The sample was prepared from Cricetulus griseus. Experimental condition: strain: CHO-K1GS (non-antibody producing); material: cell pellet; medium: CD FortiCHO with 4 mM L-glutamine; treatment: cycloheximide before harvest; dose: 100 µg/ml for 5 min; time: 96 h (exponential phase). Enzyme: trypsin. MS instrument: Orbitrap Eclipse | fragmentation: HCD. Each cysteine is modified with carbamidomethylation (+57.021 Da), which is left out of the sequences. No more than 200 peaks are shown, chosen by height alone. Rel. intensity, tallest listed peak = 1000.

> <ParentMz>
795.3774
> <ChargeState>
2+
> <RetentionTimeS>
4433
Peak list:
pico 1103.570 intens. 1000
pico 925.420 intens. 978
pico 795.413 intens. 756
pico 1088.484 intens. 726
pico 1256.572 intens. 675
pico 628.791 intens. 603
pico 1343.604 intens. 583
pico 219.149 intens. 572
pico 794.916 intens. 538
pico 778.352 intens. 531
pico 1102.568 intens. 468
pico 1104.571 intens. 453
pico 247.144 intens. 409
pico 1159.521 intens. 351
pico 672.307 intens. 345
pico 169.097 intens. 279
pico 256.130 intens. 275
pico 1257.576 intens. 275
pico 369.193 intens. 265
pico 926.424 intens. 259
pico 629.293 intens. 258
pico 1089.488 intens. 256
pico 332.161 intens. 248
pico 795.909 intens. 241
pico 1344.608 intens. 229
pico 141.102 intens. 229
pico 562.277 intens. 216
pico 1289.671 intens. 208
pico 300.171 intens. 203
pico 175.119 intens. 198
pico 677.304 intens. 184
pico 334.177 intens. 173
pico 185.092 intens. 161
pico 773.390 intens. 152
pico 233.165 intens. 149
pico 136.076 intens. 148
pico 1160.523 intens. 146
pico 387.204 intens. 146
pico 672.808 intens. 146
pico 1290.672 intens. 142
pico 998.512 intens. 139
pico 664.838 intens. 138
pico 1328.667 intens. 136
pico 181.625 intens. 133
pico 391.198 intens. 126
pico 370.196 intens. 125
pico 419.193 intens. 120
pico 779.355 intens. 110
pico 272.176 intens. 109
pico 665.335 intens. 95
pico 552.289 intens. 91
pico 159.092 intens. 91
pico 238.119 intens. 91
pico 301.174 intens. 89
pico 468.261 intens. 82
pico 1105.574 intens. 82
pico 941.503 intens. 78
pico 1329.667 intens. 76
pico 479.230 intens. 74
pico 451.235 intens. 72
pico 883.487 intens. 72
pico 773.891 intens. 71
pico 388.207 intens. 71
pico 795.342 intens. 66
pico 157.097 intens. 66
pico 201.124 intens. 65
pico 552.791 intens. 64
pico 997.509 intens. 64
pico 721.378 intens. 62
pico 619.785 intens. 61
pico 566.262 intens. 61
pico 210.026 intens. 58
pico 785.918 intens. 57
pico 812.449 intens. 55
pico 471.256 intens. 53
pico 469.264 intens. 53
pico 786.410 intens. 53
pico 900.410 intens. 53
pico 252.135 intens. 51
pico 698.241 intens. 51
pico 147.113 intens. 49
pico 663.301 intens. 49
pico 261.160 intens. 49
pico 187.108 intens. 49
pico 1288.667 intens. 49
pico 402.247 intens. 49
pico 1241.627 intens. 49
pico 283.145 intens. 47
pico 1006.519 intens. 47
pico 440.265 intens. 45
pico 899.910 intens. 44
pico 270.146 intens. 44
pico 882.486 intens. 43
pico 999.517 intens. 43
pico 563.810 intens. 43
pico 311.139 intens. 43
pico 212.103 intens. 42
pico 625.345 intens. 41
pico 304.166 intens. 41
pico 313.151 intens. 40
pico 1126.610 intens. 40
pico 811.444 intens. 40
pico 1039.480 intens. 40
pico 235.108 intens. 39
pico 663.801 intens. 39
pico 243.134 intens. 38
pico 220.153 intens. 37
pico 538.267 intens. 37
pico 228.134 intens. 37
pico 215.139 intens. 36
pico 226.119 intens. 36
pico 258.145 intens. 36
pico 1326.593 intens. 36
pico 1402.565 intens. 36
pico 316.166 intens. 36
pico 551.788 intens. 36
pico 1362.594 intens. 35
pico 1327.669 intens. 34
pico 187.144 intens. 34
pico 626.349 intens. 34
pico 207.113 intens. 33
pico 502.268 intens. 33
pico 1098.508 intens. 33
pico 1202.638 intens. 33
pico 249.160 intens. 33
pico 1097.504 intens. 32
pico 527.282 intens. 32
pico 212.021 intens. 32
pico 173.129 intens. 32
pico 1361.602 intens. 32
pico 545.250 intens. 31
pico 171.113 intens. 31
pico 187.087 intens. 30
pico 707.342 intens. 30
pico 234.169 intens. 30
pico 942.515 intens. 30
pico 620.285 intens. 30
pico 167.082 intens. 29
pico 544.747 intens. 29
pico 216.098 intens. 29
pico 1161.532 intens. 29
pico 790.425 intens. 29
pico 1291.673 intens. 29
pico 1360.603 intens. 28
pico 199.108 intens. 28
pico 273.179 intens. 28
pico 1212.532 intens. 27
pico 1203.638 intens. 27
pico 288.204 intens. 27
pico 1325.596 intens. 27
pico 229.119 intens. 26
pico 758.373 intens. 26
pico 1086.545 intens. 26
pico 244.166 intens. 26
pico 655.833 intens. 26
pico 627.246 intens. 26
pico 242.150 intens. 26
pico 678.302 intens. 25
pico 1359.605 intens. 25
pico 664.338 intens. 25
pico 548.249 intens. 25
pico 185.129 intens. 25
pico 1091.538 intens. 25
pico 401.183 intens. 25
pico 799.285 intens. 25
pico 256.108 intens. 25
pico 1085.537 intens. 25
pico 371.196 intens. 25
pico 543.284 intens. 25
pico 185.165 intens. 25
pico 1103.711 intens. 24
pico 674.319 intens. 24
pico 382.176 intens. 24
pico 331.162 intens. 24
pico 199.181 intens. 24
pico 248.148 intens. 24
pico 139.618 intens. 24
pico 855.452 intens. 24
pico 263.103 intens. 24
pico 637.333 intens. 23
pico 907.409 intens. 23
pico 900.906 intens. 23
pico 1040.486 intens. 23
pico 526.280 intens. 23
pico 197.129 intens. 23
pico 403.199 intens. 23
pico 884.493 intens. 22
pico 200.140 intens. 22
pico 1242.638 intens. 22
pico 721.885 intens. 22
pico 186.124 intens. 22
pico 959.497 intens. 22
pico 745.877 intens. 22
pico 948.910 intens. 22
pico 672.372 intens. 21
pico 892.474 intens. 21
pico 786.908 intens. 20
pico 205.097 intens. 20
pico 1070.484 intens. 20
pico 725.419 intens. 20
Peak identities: y1 +R at 175.119; y2 +L at 288.204; y3 +N at 402.247; y4 +C at 562.277; y5 +D at 677.304; y6 +T at 778.352; y7 +F at 925.420; y8 +Y at 1088.484; y8^2 at 544.747; y9 +A at 1159.521; y10 +P at 1256.572; y10^2 at 628.791; y11 +S at 1343.604; y11^2 at 672.307; b2 +FV at 247.144; b3 +S at 334.177; b5 +PA at 502.268; y4-NH3 at 545.250; y7-H2O at 907.409; y8-H2O at 1070.484; y10-H2O^2 at 619.785; y11-H2O at 1325.596; y11-H2O^2 at 663.301; b3-H2O at 316.166; a2 at 219.149; internal PA-CO at 141.102; internal SP-CO at 157.097; internal SP-H2O at 167.082; internal PA at 169.097; internal SP at 185.092; internal VS at 187.108; internal NL-CO at 200.140; internal AY-CO at 207.113; internal NL at 228.134; internal AY at 235.108; internal SPA-H2O at 238.119; internal SPA at 256.130; internal YF-CO at 283.145; internal YF at 311.139; internal PAY at 332.161; internal AYF at 382.176; internal SPAY at 419.193; internal PAYF at 479.230; imm. Y at 136.076; a2 isotope at 220.153; b2 isotope at 248.148; y10-H2O^2 isotope at 620.285; y10^2 isotope at 629.293; y11-H2O^2 isotope at 663.801; y11^2 isotope at 672.808; y5 isotope at 678.302; y6 isotope at 779.355; y7 isotope at 926.424; y8 isotope at 1089.488; y9 isotope at 1160.523; y9 2nd isotope at 1161.532; y10 isotope at 1257.576; y11-H2O isotope at 1326.593; y11 isotope at 1344.608
Top hit: FVSPAYFTDCNLR [99%]
Modifications: only the fixed ones
Calculated monoisotopic mass: 1588.7344 Da
Mass error: +3.7 ppm
Matched intensity: 51%
Measured neutral mass: 1588.740 Da
Order taken from the database: F1-V2
Likely interfering peptide: FISDKDASVVGFFR, charge 2, m/z 794.42; its peaks: b2 at 261.160; y4 at 526.280; y5 at 625.345; y7 at 811.444; y8 at 882.486; y9 at 997.509; y12 at 1327.669